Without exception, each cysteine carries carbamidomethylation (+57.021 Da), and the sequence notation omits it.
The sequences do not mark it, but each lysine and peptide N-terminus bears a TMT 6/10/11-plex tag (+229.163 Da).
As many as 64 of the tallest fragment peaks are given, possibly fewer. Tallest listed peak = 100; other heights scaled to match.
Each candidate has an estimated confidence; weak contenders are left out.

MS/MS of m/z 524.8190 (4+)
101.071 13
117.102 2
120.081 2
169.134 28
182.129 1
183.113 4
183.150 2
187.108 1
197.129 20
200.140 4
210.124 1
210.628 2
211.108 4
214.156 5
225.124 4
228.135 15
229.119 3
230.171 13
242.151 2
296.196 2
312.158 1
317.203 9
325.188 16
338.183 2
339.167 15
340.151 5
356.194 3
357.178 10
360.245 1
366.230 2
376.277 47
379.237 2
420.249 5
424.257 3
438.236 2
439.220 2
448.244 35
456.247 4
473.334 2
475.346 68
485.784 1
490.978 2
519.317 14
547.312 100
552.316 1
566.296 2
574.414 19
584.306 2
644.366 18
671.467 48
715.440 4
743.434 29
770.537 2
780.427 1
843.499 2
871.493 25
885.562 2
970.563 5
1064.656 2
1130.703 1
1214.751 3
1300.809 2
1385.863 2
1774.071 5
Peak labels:
376.277 y1
475.346 y2
574.414 y3
671.467 y4
770.537 y5
885.562 y6
317.203 b1
448.244 b2
547.312 b3
644.366 b4
743.434 b5
871.493 b6
970.563 b7
420.249 a2
519.317 a3
715.440 a5
843.499 a6
169.134 VP-CO internal
197.129 VP internal
200.140 VQ-CO internal
214.156 QL-CO internal
228.135 VQ internal
229.119 LD internal
242.151 QL internal
296.196 VPV internal
312.158 DVP internal
325.188 PVQ internal
356.194 QVQ internal
357.178 QLD internal
424.257 VPVQ internal
456.247 VQLD internal
552.316 PVQVQ internal
101.071 immonium Q
230.171 cleaved tag
Candidates:
  SMVPVQVQLDVPVVK (prob. 0.99)
Molecular formula: C90[13C]8H168N20[15N]2O25S; Calculated monoisotopic mass: 2095.2481 Da; Precursor mass error: -0.6 ppm; Matched intensity: 88%; Bond coverage: 13 of 14; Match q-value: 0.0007; Organism: Homo sapiens; Observed mass: 2095.247 Da

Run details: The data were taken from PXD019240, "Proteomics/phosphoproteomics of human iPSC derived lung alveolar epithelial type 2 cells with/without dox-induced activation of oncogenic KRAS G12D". Derived from Homo sapiens. The sample: strain: iPSC line with NKX2-1 GFP and SFTPC tdTomato reporters; material: iPSC-derived alveolar epithelial type 2 cells; genotype: doxycycline-inducible KRAS G12D in AAVS1; extract: whole proteome; tmt mix: doxycycline vs vehicle. The protease used was trypsin. Instrument used: Q Exactive HF-X. Fragment m/z values are singly charged equivalents where a charge could be assigned, and as recorded otherwise.